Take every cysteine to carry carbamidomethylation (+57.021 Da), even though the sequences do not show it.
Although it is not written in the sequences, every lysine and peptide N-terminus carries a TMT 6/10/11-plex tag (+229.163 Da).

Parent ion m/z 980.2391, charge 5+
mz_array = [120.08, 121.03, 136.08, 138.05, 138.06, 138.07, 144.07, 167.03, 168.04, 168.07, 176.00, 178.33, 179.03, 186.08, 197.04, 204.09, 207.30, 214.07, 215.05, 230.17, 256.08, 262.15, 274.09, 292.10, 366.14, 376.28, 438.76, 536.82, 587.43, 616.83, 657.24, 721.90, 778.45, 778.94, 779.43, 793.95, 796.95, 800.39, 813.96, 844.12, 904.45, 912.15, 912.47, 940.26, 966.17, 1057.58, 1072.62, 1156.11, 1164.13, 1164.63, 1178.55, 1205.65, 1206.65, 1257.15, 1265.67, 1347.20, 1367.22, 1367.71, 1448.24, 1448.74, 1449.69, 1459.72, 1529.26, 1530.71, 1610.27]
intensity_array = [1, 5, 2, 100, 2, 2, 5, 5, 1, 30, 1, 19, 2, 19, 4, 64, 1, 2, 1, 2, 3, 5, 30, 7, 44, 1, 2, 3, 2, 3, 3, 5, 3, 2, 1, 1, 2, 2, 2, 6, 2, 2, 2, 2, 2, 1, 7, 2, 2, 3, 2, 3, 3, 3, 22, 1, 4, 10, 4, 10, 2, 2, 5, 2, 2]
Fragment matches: 262.15 is y2+, 587.43 is b1+, 1072.62 is b5+, 536.82 is b5++, 616.83 is b6++, 721.90 is b8++, 778.45 is b9++, 813.96 is b10++, 138.05 is ox HexNAc fragment, 144.07 is ox HexNAc fragment, 168.07 is ox HexNAc-2H2O, 186.08 is ox HexNAc-H2O, 204.09 is ox HexNAc, 274.09 is ox NeuAc-H2O, 292.10 is ox NeuAc, 366.14 is ox HexHexNAc, 657.24 is ox HexHexNAcNeuAc, 844.12 is Y1+++, 1164.13 is Y0++, 1265.67 is Y1++, 1367.22 is Y2++, 1448.24 is Y3++, 1529.26 is Y4++, 230.17 is tag ion, 1164.63 is Y0++ iso1, 1367.71 is Y2++ iso1, 1448.74 is Y3++ iso1
Rank 1: KLCPDCPLLAPLN[+2569.9046]DSR 90%
Modifications: an N-glycan of composition HexNAc5Hex6NeuAc2 on N13; Theoretical neutral mass: 4896.1589 Da; Precursor mass error: +0.0 ppm; Share of listed intensity explained: 80%; Cleavages seen: 7 of 15; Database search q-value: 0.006; Source protein: Alpha-2-HS-glycoprotein (AHSG, P12763); Protein positions: 144-159; Observed mass: 4896.159 Da; Order not fixed by the main ion series: L2-D5, P7-L8, P11-D14, S15-R16

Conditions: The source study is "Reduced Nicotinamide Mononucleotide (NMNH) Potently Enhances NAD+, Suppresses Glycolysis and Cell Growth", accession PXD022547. Species sampled: Homo sapiens. The sample: material: cultured cells. Peptides were produced with trypsin as the protease. These are HCD spectra acquired on Orbitrap Fusion Lumos.